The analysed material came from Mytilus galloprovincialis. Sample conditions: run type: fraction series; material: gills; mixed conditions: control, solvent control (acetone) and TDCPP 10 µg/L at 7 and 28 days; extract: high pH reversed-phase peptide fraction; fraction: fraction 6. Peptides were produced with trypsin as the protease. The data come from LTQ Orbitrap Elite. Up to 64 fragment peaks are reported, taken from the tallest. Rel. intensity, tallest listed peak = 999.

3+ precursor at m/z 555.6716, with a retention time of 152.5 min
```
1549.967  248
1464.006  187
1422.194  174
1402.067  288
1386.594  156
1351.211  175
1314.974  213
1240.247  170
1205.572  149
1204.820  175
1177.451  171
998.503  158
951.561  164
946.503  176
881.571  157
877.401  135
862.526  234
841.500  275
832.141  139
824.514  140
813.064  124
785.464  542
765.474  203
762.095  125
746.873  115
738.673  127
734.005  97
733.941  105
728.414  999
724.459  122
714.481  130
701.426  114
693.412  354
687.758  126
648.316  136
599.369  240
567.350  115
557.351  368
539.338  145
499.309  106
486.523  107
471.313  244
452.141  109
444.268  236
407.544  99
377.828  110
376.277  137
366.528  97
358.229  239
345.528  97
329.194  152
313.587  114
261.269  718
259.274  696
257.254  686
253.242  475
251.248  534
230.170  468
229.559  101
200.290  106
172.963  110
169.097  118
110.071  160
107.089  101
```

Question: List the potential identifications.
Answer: [TMT6plex]-QIQEIIATYK[TMT6plex] 99%

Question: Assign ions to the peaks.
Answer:
230.170 intact tag
358.229 b1
376.277 y1
471.313 b2
539.338 y2
599.369 b3
693.412 y4-H2O
728.414 b4
824.514 y5
841.500 b5

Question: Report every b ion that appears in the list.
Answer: b1, b2, b3, b4 and b5.

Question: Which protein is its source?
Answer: Annexin (MGAL_10B077023, A0A8B6BQQ0), residues 31 to 40.

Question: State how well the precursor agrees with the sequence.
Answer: The calculated m/z comes out at 555.6711, for an error of +0.9 ppm.

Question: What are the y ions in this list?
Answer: y1, y2 and y5.